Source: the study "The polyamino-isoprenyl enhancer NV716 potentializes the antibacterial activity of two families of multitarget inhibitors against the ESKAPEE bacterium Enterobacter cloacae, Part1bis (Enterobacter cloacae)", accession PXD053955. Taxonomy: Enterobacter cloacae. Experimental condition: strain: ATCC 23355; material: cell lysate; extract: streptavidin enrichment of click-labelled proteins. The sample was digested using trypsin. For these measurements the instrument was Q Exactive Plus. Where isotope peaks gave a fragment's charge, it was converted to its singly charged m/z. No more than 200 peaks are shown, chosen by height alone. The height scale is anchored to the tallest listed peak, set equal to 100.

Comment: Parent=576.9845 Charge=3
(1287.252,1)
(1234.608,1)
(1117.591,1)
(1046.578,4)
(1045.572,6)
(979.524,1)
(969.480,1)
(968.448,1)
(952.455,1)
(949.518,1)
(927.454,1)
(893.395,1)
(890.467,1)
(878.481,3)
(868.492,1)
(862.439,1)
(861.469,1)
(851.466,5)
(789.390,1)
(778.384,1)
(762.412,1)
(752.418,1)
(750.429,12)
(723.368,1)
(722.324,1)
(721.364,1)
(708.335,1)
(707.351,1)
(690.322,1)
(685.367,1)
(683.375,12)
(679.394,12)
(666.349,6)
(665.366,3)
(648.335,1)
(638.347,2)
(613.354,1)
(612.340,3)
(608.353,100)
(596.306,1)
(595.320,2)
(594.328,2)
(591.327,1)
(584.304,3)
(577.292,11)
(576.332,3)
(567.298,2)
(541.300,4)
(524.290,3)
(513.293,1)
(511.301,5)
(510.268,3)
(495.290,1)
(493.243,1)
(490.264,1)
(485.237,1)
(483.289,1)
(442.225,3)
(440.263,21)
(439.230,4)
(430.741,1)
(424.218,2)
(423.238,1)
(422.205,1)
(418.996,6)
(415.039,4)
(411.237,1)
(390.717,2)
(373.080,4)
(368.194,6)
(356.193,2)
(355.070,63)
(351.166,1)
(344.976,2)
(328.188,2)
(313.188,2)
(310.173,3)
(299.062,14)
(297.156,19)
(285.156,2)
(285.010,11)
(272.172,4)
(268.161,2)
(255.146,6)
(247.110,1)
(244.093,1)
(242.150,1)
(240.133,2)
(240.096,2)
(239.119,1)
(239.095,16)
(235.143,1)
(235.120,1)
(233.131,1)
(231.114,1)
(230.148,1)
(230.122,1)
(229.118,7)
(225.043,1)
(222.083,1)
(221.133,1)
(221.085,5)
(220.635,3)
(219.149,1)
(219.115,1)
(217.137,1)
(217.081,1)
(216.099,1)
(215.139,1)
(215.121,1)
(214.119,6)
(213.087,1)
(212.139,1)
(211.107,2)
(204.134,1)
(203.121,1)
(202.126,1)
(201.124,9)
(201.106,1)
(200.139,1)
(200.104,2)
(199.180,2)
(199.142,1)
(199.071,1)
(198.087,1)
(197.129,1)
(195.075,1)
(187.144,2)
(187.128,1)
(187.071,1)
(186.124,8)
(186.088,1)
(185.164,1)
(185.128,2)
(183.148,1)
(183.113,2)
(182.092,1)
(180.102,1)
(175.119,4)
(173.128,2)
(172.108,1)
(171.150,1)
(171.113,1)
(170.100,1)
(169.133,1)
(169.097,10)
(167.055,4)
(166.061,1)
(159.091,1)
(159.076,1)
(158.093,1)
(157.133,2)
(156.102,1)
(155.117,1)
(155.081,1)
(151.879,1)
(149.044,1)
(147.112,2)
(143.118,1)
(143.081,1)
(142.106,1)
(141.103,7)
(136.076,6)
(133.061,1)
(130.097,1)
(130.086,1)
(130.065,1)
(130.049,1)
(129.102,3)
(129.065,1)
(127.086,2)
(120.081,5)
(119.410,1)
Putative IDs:
1. EVVNVAAPAQAAPAPAPR [0.99]
Modifications: none
Molecular formula: C76H125N23O23
Error: -0.1 ppm
Matched intensity: 54%
Cleavages seen: 15 of 17
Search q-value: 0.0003
From protein: Chromosomal replication initiator protein DnaA (dnaA, A0A0A6GI83)
Protein's organism: Enterobacter cloacae
Observed mass: 1727.932 Da
Order not fixed by the main ion series: E1-V2, N4-V5
Peak assignments:
175.119,y1
272.172,y2
172.108,y3^2+
440.263,y4
220.635,y4^2+
511.301,y5
608.353,y6
679.394,y7
750.429,y8
878.481,y9
949.518,y10
229.118,b2
328.188,b3
541.300,b5
612.340,b6
683.375,b7
851.466,b9
979.524,b10
158.093,y1-NH3
255.146,y2-NH3
423.238,y4-NH3
591.327,y6-NH3
861.469,y9-NH3
211.107,b2-H2O
310.173,b3-H2O
424.218,b4-H2O
594.328,b6-H2O
665.366,b7-H2O
666.349,b7-NH3
762.412,b8-H2O
201.124,a2
141.103,int. AP-CO
143.081,int. AA
143.118,int. VA-CO
169.097,int. AP
171.113,int. VA
186.124,int. VN-CO
200.104,int. AQ
214.119,int. VN
240.133,int. AAP
242.150,int. VAA
285.156,int. NVA
297.156,int. PAQ
313.188,int. VVN
356.193,int. NVAA
368.194,int. APAQ
439.230,int. PAQAA
142.106,int. AP-CO isotope
170.100,int. AP isotope
187.128,int. VN-CO isotope
201.106,int. AQ isotope
202.126,a2 isotope
215.121,int. VN isotope
230.122,b2 isotope